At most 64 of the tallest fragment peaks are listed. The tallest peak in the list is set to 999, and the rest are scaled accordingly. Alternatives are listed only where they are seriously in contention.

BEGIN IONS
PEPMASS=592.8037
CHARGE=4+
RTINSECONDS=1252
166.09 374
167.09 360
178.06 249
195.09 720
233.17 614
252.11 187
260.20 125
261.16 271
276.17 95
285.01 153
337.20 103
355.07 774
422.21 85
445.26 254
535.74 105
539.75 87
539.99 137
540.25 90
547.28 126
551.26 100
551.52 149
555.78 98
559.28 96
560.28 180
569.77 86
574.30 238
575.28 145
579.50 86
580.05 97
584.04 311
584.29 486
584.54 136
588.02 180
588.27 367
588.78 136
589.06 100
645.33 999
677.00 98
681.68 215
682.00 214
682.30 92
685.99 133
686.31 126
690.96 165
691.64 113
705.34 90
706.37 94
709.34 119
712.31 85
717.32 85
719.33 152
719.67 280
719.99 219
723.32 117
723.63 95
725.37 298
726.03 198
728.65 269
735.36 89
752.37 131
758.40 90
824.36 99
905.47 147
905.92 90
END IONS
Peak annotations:
260.20 y2
905.47 y16 2+
706.37 y19 3+
725.37 y20 3+
195.09 b2
252.11 b3
422.21 b5
559.28 b6
569.77 b11 2+
167.09 a2
Potential peptides:
  GHGLGHGHEQQHGLGHGHKFKL 0.90
Modified residues: none
Monoisotopic mass: 2367.1846 Da
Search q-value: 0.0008
Source protein: Kininogen-1 (KNG1, P01042)
Residues: 458-479
Organism: Homo sapiens
Neutral mass: 2367.186 Da
Order not shown by the fragments: G1-H2, L4-G5, G7-Q11, H12-F20, K21-L22

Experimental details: The sample is from Homo sapiens. Sample conditions: material: blood serum; clinical group: healthy; extract: endogenous peptides (below 10 kDa ultrafiltrate, C18 desalted). A protease was not used on the sample before the peptides were measured. The spectra were recorded on Q Exactive HF.